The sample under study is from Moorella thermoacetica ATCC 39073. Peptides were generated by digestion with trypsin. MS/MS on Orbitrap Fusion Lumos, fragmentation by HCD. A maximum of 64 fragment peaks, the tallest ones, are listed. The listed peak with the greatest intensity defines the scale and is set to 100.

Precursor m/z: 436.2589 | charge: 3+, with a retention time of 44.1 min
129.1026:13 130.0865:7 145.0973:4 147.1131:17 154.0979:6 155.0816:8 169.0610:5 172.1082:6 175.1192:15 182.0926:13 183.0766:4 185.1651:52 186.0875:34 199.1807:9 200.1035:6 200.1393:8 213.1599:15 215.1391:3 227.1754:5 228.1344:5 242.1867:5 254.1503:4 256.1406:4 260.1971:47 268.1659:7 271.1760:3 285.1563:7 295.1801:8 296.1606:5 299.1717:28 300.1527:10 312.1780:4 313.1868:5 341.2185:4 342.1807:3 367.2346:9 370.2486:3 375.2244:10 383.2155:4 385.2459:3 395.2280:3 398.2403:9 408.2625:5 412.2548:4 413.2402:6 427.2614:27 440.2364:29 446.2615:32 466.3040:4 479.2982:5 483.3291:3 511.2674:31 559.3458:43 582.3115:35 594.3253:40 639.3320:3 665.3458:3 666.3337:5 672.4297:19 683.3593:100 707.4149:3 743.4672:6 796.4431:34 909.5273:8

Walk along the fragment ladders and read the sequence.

The uncharged mass of the precursor at m/z 436.2589 (3+) is 1305.755 Da.

y series, C-terminal end first, starting from the mass of water plus a proton (19.018):
y1 175.1192: +156.1014 = R
y2 312.1780: +137.0588 = H
y3 383.2155: +71.0375 = A
y4 440.2364: +57.0209 = G
y6 582.3115: +142.0751 = tentatively A + A
y7 683.3593: +101.0478 = T
y8 796.4431: +113.0838 = L/I
y9 909.5273: +113.0842 = L/I
What remains between the final y ion and the whole peptide (MH+)? 397.23 = unidentified residues

In the b series, reading runs from the N-terminus and begins at a proton (1.007):
b2 213.1599: +212.1526 = a gap, perhaps L/I + V
b4 398.2403: +185.0804 = a gap, perhaps A + N, or G + Q

Combined: <gap 212.1526><gap 185.0804>LLT<gap 142.0751>GAHR. These steps give only the mass of each gap. L is written for L/I.

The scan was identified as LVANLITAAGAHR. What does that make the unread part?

LV weighs 212.152, for the gap of 212.1526.
AN weighs 185.080, for the gap of 185.0804.
AA weighs 142.074, for the gap of 142.0751.
Calculated mass 1305.752 Da; observed 1305.755 Da.

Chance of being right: 0.99
Peaks accounted for: 175.1192: y1, 185.1651: a2, 186.0875: int AN, 199.1807: int LI-28, 200.1393: int NL-28, 213.1599: b2, 215.1391: int IT, 227.1754: int LI, 228.1344: int NL, 256.1406: y5^2, 285.1563: int VAN, 299.1717: int ANL, 312.1780: y2, 341.2185: int NLI, 342.1807: y7^2, 383.2155: y3, 398.2403: b4, 412.2548: int ANLI, 440.2364: y4, 446.2615: y9-18^2, 582.3115: y6, 665.3458: y7-18, 666.3337: y7-17, 683.3593: y7, 796.4431: y8, 909.5273: y9
Apparently also in the isolation window: QAILADLK/2 at m/z 436.27, with 147.1131: y1, 200.1035: b2, 260.1971: y2, 313.1868: b3, 375.2244: y3, 559.3458: y5, 672.4297: y6, 743.4672: y7